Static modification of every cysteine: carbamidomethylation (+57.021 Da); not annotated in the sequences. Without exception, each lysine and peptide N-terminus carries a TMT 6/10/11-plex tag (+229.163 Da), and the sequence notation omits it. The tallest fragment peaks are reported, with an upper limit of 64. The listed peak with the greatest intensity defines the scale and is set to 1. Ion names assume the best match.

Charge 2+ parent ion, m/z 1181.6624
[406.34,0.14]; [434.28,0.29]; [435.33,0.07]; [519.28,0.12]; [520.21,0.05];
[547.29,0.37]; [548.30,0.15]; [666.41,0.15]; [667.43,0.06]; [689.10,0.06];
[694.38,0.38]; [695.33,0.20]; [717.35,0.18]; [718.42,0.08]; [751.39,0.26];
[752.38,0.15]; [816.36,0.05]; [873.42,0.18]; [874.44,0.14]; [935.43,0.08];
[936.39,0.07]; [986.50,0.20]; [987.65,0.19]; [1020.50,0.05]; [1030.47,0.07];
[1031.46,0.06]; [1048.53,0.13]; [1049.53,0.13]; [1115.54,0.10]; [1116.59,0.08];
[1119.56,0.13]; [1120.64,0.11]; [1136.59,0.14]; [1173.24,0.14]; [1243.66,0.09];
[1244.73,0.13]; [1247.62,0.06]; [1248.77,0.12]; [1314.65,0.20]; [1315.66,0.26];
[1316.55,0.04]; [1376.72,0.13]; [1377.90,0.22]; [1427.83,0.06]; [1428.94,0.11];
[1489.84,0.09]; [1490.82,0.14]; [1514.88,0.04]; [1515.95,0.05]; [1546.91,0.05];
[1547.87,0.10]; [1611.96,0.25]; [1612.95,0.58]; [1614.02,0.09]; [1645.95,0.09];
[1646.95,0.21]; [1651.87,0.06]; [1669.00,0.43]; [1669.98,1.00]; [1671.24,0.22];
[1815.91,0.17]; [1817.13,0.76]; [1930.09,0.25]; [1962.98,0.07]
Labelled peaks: 717.35 y6, 816.36 y7, 873.42 y8, 986.50 y9, 1115.54 y10, 1243.66 y11, 1314.65 y12, 1427.83 y13, 1514.88 y14, 1611.96 y15, 1669.00 y16, 1815.91 y17, 434.28 b2, 547.29 b3, 694.38 b4, 751.39 b5, 935.43 b7, 1048.53 b8, 1119.56 b9, 1247.62 b10, 1376.72 b11, 1489.84 b12, 1546.91 b13, 1645.95 b14, 1651.87 y16-NH3, 1030.47 b8-H2O, 406.34 a2, 519.28 a3, 666.41 a4, 1020.50 a8, 435.33 b2 iso1, 548.30 b3 iso1, 695.33 b4 iso1, 718.42 y6 iso1, 752.38 b5 iso1, 1116.59 y10 iso1, 1120.64 b9 iso1, 1515.95 y14 iso1
Shortlist:
#1 GFLFGPSLAQELGVGCVLIR - secure
Elemental formula: C106[13C]4H177N26[15N]O28S
Share of listed intensity explained: 51%
Cleavages seen: 13 of 19
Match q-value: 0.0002
From protein: Adenine phosphoribosyltransferase (Aprt, P08030)
Species: Mus musculus
Measured neutral mass: 2361.310 Da
Residues the ladder does not order: G1-F2, G15-R20

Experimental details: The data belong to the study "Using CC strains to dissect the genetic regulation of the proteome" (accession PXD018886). The sample analysed here came from Mus musculus. The sample: material: liver; strain: Collaborative Cross inbred strains (mixed); mixed: 10 Collaborative Cross mice of both sexes plus pooled reference channel. Digestion enzyme: trypsin. The fragmentation method was CID, and the measurements were made on Orbitrap Fusion Lumos. Fragment tolerance: 0.5 m/z.